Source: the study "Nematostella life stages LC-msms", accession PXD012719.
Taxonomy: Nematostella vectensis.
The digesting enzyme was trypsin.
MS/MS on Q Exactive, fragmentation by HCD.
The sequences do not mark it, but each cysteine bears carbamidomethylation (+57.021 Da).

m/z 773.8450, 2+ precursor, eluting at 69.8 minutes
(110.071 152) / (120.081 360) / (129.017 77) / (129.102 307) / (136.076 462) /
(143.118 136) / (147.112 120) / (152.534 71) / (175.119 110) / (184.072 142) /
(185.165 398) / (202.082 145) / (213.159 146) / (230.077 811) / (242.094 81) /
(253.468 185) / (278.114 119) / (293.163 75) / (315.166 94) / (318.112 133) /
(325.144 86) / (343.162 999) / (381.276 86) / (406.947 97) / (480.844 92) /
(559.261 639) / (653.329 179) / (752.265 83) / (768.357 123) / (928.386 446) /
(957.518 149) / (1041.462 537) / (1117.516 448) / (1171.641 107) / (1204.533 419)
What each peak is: 147.112: y1, 653.329: y6, 768.357: y7, 928.386: y8, 1041.462: y9, 1204.533: y10, 230.077: b2, 343.162: b3, 129.102: y1-H2O, 202.082: a2, 315.166: a3, 136.076: Imm-Y
Top hit: NDLYLCDSGAQYK
Certainty: 0.99
Also possible: -
Formula: C66H99N17O24S; Mass error: -1.0 ppm; Intensity explained: 54%; From protein: Xaa-Pro aminopeptidase 1 (NEMVEDRAFT_v1g173120, A7SQ75); Location: 435-447; Species: Nematostella vectensis; Stretches of unproven order: N1-D2, S8-Y12